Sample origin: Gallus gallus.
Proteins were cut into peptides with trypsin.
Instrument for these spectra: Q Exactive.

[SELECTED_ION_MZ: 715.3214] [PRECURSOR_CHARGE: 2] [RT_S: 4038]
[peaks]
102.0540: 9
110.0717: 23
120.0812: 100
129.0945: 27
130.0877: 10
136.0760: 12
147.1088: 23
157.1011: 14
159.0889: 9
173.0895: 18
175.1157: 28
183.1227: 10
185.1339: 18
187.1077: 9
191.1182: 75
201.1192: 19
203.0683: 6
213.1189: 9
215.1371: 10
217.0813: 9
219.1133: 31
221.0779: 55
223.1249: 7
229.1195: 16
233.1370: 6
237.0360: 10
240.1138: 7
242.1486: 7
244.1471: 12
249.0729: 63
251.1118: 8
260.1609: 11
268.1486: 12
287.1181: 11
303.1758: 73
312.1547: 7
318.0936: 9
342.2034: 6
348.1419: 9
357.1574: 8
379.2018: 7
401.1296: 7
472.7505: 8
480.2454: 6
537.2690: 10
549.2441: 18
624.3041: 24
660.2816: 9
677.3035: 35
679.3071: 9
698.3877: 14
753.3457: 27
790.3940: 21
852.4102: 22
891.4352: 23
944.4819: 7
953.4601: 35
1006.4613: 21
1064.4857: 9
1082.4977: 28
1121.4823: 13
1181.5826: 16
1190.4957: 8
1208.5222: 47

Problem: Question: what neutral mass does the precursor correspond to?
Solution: The expression (m/z − 1.00728) × 2 evaluates to 1428.628 Da.

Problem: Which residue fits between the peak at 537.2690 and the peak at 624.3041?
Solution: Gap 87.0351: serine (S), residue mass 87.0320.

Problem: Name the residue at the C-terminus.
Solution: The residue is lysine (K).

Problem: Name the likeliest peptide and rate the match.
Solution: VC[Methylthio]VETVESGTMTK
Match confidence: 99%

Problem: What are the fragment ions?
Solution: {"immonium E": 102.0540, "y1-17": 130.0877, "a2": 221.0779, "b2": 249.0729, "b3": 348.1419, "y3": 379.2018, "y4": 480.2454, "y5": 537.2690, "y6": 624.3041, "b6": 677.3035, "y7": 753.3457, "y8": 852.4102, "y9": 953.4601, "y10-18": 1064.4857, "y10": 1082.4977, "y11": 1181.5826}
Looks chimeric with: AFSDDTLQMDQR, 2+, precursor 713.82. Ions: b2 219.1133, y2 303.1758, y4 549.2441, y6 790.3940, y7 891.4352, y8 1006.4613, y10 1208.5222